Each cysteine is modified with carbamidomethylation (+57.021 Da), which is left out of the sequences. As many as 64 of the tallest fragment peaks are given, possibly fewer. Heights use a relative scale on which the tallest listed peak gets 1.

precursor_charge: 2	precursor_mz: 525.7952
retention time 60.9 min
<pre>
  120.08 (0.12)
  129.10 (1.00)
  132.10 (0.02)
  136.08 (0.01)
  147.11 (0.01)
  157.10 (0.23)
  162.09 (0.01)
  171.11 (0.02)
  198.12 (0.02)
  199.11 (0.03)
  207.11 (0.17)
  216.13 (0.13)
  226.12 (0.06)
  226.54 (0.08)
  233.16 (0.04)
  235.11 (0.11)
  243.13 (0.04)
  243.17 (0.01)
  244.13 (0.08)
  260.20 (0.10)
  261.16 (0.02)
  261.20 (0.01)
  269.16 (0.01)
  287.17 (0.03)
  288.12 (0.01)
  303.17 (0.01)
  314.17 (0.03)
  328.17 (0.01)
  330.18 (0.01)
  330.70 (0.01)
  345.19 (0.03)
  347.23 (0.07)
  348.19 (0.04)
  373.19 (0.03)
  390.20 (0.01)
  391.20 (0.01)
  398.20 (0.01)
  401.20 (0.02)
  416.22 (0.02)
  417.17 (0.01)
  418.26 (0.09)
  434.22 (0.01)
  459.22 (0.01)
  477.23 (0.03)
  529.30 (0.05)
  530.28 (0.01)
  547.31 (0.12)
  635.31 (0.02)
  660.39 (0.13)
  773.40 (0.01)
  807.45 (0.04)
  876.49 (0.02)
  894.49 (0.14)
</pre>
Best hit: GVSFIEASKL
Conf.: firm, 99%
Monoisotopic mass: 1049.5757 Da
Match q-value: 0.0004
From protein: Malate dehydrogenase (FOMPIDRAFT_1024432, S8FKK1)
Location: 318-327
Residues the ladder does not order: G1-V2
Peak annotations: {"a2": 129.10, "b2": 157.10, "internal SF-CO": 207.11, "y8": 894.49, "a3": 216.13, "y6": 660.39, "y5": 547.31, "imm F": 120.08, "internal SF": 235.11, "y2": 260.20, "y4": 418.26, "b3": 244.13, "y3": 347.23, "b3-H2O": 226.12, "y5-H2O": 529.30, "y7": 807.45, "internal IE": 243.13, "internal FI-CO": 233.16, "internal SFI": 348.19, "internal IEA": 314.17, "b4-H2O": 373.19, "internal SFIE": 477.23, "internal ASK": 287.17, "internal FI": 261.16, "internal EASK": 416.22, "y1": 132.10, "internal IEAS": 401.20, "y8-H2O": 876.49, "internal FIE": 390.20, "y6++": 330.70, "internal ASK-H2O": 269.16, "y2-NH3": 243.17, "b4": 391.20, "y5-NH3": 530.28, "internal EAS": 288.12, "internal SFI-H2O": 330.18}

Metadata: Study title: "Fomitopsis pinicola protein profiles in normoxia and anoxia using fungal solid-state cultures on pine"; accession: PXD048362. Material from Fomitopsis pinicola was analysed. Digested with trypsin. MS instrument: Orbitrap Exploris 480.